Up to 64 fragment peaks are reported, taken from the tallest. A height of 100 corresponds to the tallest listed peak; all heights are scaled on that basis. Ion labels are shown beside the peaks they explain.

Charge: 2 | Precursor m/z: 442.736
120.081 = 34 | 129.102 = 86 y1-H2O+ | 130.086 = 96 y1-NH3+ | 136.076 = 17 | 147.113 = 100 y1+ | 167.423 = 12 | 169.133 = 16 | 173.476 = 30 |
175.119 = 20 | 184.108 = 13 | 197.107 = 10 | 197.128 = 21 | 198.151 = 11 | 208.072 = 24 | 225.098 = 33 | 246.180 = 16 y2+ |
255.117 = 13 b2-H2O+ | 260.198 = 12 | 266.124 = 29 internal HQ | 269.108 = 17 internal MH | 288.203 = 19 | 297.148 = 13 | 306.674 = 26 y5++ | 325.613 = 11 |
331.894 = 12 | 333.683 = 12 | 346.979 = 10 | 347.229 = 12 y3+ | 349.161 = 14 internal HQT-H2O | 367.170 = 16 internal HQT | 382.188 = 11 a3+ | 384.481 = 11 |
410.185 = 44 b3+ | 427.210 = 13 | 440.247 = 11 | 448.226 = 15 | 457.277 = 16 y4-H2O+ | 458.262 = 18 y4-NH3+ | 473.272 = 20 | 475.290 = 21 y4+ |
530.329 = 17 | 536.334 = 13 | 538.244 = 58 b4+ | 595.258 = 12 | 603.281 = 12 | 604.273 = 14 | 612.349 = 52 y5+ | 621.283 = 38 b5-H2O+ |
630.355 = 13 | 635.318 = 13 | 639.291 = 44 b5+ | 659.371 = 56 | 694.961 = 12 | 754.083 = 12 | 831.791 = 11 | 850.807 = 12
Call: [Formyl]-IMHQTVK
How sure: 90%
Also possible: none close
Chemical formula: C38H65N11O11S
Monoisotopic mass: 883.4586 Da
Cleavages seen: 5 of 6
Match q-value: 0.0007
Protein match: Hexokinase-1 (Hk1, P17710)
Taxon: Mus musculus
Order not shown by the fragments: I1-M2

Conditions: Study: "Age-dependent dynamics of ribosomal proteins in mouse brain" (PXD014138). The sample was obtained from Mus musculus. Sample details: strain: CD-1 IGS. The peptides come from proteins digested with trypsin. The measurements were made on Orbitrap Fusion.